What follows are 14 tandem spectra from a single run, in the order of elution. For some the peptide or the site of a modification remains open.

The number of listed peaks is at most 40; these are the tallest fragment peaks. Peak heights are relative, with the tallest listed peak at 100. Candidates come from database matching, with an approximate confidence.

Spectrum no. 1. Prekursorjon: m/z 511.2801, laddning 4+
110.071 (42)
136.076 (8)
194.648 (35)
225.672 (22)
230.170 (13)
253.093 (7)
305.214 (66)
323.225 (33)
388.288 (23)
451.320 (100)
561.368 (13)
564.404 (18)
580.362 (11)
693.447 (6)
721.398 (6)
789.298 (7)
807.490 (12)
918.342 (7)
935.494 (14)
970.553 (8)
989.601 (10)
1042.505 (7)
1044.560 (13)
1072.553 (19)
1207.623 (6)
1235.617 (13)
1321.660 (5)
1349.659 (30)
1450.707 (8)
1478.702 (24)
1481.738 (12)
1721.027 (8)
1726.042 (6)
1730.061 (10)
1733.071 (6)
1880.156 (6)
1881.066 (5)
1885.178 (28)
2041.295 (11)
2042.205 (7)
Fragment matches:
110.071: imm H
136.076: imm Y
253.093: DH internal
305.214: cleaved tag
451.320: y(1)
561.368: b(2)
564.404: y(2)
693.447: y(3)
721.398: b(3)
807.490: y(4)
935.494: b(5)
970.553: y(5)
1044.560: a(6)
1072.553: b(6)
1207.623: a(7)
1235.617: b(7)
1321.660: a(8)
1349.659: b(8)
1450.707: a(9)
1478.702: b(9)
1481.738: y(9)
Proposed peptide: K(+304.21)QC(+57.02)VDHYNEIK(+304.21), 0.65 / (+304.21)-KQC(+57.02)VDHYNEIK(+304.21), 0.30

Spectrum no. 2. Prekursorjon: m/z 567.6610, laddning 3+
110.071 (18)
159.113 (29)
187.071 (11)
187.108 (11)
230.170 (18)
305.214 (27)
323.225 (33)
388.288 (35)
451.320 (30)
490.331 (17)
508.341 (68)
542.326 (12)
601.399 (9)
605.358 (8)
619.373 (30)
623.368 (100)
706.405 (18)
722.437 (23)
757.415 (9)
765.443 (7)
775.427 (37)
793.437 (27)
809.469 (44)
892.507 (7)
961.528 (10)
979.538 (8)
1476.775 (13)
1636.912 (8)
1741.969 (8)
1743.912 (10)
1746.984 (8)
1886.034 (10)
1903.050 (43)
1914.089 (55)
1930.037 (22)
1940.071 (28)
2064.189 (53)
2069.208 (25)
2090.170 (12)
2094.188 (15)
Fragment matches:
159.113: SV-CO internal
187.071: GE internal
187.108: SV internal
305.214: cleaved tag
451.320: y(1)
490.331: b(2)
508.341: y(2)
605.358: y(3)-H2O
619.373: b(3)
623.368: y(3)
706.405: b(4)
722.437: y(4)
765.443: a(5)
775.427: b(5)-H2O
793.437: b(5)
809.469: y(5)
892.507: b(6)
961.528: b(7)-H2O
979.538: b(7)
Proposed peptide: K(+304.21)GESSVSVDGK(+304.21), 0.95

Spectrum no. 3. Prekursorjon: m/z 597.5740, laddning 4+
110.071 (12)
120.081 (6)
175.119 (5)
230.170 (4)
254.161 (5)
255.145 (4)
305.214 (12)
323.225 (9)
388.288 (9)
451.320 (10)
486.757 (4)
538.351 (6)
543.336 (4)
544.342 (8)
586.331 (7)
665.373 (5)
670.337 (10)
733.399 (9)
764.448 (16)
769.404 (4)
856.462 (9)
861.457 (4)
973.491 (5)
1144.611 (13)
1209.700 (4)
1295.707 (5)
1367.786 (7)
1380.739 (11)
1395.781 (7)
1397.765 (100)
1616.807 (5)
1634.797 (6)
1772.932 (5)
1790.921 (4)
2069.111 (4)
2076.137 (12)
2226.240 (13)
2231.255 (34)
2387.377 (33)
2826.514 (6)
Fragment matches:
120.081: imm F
175.119: y(1)
254.161: y(2)-H2O
255.145: y(2)-NH3
305.214: cleaved tag
486.757: b(6)-H2O^2
544.342: b(2)-NH3
586.331: y(5)
665.373: PRPSVQ internal
733.399: y(6)
861.457: y(7)
973.491: b(6)-NH3
1144.611: y(10)
1380.739: y(12)-NH3
1397.765: y(12)
Proposed peptide: QK(+304.21)ENADPRPSVQFSNLPR, 0.90

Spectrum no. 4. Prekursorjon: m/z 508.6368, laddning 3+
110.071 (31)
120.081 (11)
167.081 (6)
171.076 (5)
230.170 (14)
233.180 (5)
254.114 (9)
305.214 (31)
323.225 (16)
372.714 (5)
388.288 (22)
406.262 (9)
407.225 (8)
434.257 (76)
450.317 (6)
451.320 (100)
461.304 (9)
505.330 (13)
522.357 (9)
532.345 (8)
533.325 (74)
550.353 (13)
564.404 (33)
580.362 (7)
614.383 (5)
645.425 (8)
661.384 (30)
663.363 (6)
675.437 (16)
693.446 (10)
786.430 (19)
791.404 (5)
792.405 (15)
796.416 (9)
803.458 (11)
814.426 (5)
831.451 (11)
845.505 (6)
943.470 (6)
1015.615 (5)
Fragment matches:
171.076: T(-18.01)S internal
305.214: cleaved tag
406.262: a(1)
434.257: b(1)
451.320: y(1)
505.330: a(2)
533.325: b(2)
564.404: y(2)
661.384: b(3)
675.437: y(3)-H2O
693.446: y(3)
803.458: a(5)
814.426: b(5)-NH3
831.451: b(5)
845.505: y(5)-H2O
943.470: b(6)-NH3
Proposed peptide: (+304.21)-EVQT(-18.01)SELK(+304.21), 0.75 / (+304.21)-EVQTS(-18.01)ELK(+304.21), 0.10

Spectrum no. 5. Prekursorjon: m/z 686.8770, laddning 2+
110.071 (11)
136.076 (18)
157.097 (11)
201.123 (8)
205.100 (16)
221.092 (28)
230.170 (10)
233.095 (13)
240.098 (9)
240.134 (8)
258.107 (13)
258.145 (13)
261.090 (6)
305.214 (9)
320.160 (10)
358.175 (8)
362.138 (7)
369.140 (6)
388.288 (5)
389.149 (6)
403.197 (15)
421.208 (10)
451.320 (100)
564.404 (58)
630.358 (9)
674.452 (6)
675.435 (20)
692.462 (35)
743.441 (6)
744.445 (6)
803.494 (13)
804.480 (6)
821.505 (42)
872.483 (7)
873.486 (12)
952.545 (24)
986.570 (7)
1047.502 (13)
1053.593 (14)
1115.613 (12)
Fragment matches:
136.076: imm Y
157.097: GV internal
201.123: VT internal
205.100: TM-CO internal
221.092: b(2)
233.095: TM internal
240.098: EQ-H2O internal
240.134: GVT-H2O internal
258.107: EQ internal
258.145: GVT internal
261.090: ME internal
305.214: cleaved tag
320.160: b(3)
362.138: TME internal
389.149: MEQ internal
403.197: b(4)-H2O
421.208: b(4)
451.320: y(1)
564.404: y(2)
674.452: y(3)-H2O
675.435: y(3)-NH3
692.462: y(3)
803.494: y(4)-H2O
804.480: y(4)-NH3
821.505: y(4)
952.545: y(5)
1053.593: y(6)
Proposed peptide: YGVTMEQIK(+304.21), 0.99

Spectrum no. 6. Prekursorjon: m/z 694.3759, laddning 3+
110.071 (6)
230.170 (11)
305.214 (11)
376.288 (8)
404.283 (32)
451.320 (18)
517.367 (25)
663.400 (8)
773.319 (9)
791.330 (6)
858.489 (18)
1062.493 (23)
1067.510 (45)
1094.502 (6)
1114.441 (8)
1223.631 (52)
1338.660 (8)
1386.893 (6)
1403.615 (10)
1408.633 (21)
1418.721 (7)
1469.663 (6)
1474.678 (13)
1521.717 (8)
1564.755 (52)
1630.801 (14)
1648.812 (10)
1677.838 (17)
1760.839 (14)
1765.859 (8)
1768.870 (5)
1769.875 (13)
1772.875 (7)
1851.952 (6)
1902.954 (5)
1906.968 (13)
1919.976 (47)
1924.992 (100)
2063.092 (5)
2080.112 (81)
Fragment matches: no ion series assigned
Proposed peptide: unidentified

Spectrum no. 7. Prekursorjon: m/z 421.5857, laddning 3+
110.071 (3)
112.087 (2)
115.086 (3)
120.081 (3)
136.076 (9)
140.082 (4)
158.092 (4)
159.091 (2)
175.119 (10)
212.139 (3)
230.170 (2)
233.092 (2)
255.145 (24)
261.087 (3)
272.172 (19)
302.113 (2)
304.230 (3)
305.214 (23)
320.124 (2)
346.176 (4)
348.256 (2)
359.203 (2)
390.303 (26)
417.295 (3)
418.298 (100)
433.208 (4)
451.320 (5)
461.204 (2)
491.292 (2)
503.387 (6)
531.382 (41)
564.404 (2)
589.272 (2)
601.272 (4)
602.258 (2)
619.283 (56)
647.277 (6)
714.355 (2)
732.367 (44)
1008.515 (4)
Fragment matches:
112.087: imm R-NH3
136.076: imm Y
158.092: y(1)-NH3
175.119: y(1)
233.092: N(-17.03)Y-CO internal
255.145: y(2)-NH3
261.087: N(-17.03)Y internal
272.172: y(2)
305.214: cleaved tag
359.203: y(3)
390.303: a(1)
418.298: b(1)
461.204: LN(-17.03)YS internal
503.387: a(2)
531.382: b(2)
601.272: y(5)-H2O
602.258: y(5)-NH3
619.283: y(5)
714.355: y(6)-H2O
732.367: y(6)
Proposed peptide: (+304.21)-LILN(-17.03)YSPR, 0.75 / another sequence or form, 0.25

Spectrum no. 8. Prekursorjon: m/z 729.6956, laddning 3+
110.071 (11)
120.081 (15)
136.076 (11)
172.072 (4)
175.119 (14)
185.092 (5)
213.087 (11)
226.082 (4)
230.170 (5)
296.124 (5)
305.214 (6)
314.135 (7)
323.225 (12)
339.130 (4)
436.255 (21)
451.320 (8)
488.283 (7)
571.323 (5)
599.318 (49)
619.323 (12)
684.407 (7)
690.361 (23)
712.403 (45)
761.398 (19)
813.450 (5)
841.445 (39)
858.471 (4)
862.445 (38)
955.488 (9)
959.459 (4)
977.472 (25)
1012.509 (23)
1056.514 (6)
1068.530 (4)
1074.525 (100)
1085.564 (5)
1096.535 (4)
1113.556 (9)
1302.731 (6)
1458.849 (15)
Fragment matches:
136.076: imm Y
172.072: NG internal
175.119: y(1)
185.092: PD-CO internal
213.087: PD internal
296.124: TPD-H2O internal
305.214: cleaved tag
314.135: TPD internal
436.255: b(1)
488.283: y(4)
571.323: a(2)
599.318: b(2)
619.323: y(5)
684.407: a(3)
690.361: y(6)
712.403: b(3)
761.398: y(7)
813.450: a(4)
841.445: b(4)
862.445: y(8)
955.488: b(5)
959.459: y(9)-H2O
977.472: y(9)
1012.509: b(6)
1056.514: y(10)-H2O
1074.525: y(10)
1085.564: a(7)
1096.535: b(7)-NH3
1113.556: b(7)
Proposed peptide: (+304.21)-MYLENGTPDTAAMALER, 0.99

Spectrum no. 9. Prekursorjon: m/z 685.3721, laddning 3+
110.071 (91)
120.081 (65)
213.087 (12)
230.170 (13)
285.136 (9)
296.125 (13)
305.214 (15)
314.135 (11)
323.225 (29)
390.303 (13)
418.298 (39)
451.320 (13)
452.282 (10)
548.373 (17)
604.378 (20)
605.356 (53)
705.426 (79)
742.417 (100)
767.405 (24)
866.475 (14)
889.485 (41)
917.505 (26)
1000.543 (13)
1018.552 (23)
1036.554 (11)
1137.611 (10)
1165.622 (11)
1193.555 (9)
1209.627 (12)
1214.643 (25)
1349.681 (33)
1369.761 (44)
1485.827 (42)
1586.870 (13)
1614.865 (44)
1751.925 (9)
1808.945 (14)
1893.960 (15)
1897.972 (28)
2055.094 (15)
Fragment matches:
110.071: imm H
120.081: imm F
213.087: PD internal
285.136: FH internal
296.125: TPD-H2O internal
305.214: cleaved tag
314.135: TPD internal
390.303: a(1)
418.298: b(1)
451.320: y(1)
604.378: b(2)
605.356: y(3)
705.426: b(3)
742.417: y(4)
889.485: y(5)
917.505: b(5)
1000.543: b(6)-H2O
1018.552: b(6)
1036.554: y(6)
1137.611: y(7)
1165.622: b(7)
1349.681: y(9)
Proposed peptide: (+304.21)-IWTPDTFFHN(-17.03)GK(+304.21), 0.75 / another sequence or form, 0.25

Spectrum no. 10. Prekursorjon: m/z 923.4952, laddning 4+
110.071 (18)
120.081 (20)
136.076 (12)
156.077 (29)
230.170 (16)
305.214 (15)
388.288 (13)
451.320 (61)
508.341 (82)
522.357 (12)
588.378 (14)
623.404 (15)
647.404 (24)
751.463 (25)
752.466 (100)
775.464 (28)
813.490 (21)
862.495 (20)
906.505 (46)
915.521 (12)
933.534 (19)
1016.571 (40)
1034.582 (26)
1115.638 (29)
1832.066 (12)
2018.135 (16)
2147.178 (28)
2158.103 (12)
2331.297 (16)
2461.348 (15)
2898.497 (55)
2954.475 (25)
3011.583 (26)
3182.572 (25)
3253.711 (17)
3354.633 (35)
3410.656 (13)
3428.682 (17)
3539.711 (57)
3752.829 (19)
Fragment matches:
110.071: imm H
120.081: imm F
305.214: cleaved tag
451.320: y(1)
588.378: y(2)
647.404: b(3)
775.464: b(4)
813.490: y(4)
862.495: b(5)
915.521: b(6)-H2O
933.534: b(6)
1016.571: b(7)-H2O
1034.582: b(7)
1115.638: b(8)-H2O
1832.066: y(11)-H3PO4
2018.135: y(13)-H3PO4
2147.178: y(14)-H3PO4
2331.297: y(16)-H3PO4
2898.497: y(21)-H2O
Proposed peptide: (+304.21)-QTLQSATVEAIEADEAIK(+304.21)GFS(+79.97)PQHK(+304.21), 0.75 / another sequence or form, 0.25

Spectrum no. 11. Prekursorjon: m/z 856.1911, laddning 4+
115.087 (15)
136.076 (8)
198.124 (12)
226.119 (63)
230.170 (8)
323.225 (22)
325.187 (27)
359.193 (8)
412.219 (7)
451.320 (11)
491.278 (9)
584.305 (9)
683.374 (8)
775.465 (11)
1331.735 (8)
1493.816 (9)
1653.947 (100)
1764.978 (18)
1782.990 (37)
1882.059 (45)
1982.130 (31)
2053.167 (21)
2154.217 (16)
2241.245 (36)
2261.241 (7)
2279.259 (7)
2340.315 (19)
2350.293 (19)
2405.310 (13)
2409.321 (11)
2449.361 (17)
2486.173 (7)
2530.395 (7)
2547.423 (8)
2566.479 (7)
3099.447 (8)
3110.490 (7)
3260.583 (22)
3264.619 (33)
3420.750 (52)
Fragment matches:
136.076: imm Y
451.320: y(1)
683.374: b(7)-H2O^2
1331.735: y(8)
Proposed peptide: (+304.21)-SK(+304.21)DEEADSDNYEVLFNLEELK(+304.21) + a sodium ion in place of a proton (+21.982 Da) (site open), 0.40 / another sequence or form, 0.60

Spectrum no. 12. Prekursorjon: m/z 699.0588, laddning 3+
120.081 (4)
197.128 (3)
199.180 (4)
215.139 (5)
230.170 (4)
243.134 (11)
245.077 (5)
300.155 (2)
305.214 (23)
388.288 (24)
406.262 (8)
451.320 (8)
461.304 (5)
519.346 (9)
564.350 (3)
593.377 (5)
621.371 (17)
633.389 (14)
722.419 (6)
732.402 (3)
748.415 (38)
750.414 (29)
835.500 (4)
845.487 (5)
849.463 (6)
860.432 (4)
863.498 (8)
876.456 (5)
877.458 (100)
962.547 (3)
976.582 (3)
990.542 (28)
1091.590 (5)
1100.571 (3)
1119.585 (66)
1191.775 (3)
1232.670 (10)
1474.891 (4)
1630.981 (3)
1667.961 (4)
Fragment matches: no ion series assigned
Proposed peptide: no reliable match

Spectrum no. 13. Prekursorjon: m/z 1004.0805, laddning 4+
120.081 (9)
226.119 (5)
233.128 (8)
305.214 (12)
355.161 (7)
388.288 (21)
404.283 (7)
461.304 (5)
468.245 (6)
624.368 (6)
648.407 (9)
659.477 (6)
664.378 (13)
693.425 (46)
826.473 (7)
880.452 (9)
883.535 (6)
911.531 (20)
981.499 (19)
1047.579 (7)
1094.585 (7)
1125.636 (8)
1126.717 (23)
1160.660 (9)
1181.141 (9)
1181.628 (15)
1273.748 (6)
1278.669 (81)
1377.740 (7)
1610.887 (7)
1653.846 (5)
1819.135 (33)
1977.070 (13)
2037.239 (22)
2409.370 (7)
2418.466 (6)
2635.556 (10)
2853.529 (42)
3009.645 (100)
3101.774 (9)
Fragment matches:
120.081: imm F
305.214: cleaved tag
355.161: PQE internal
468.245: PQEI internal
659.477: LLK(+304.21) internal
664.378: y(6)
693.425: PYK(+304.21) internal
880.452: y(8)
883.535: a(5)
911.531: b(5)
981.499: y(9)
1047.579: PYK(+304.21)PQE internal
1094.585: y(10)
1278.669: y(12)
1377.740: y(13)
1653.846: y(15)
1977.070: y(18)
2037.239: b(12)
2409.370: y(19)
2635.556: y(21)
Proposed peptide: FAPYK(+304.21)PQEILLK(+304.21)PLLFEVPSITTDSVFVGR, 0.90

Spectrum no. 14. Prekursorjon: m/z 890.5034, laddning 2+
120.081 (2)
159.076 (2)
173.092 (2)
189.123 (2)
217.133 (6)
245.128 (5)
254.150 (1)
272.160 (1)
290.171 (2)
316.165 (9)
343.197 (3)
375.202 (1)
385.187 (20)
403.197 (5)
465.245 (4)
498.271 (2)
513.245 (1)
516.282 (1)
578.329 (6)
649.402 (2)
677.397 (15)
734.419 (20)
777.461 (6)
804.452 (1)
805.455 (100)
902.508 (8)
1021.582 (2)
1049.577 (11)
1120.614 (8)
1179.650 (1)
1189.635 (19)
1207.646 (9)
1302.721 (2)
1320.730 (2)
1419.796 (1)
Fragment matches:
120.081: imm F
159.076: AS internal
173.092: AT internal
189.123: y(2)
217.133: PF-CO internal
245.128: PF internal
272.160: y(3)-H2O
290.171: y(3)
316.165: APF internal
343.197: y(4)-H2O
403.197: PFAS internal
465.245: b(1)
516.282: PFASL internal
578.329: b(2)
649.402: a(3)
677.397: b(3)
734.419: b(4)
777.461: a(5)
805.455: b(5)
902.508: b(6)
1021.582: a(7)
1049.577: b(7)
1120.614: b(8)
1179.650: a(9)
1189.635: b(9)-H2O
1207.646: b(9)
1302.721: b(10)-H2O
1320.730: b(10)
1419.796: b(11)
Proposed peptide: (+304.21)-C(+57.02)LVGAPFASLVATGL, 0.99

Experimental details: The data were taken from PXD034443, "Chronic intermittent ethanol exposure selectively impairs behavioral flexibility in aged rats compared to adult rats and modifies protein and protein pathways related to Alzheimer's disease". Organism: Rattus norvegicus. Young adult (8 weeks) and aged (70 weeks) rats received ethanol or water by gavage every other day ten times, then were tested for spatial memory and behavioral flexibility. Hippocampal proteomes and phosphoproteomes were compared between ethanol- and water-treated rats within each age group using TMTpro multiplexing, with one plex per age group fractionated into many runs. Experimental condition: material: hippocampus; time: young adult (8 weeks old at start); tmt mix: ethanol gavage and water gavage rats; fraction: 19. The protein sample was treated with trypsin for digestion. Acquired on Q Exactive HF.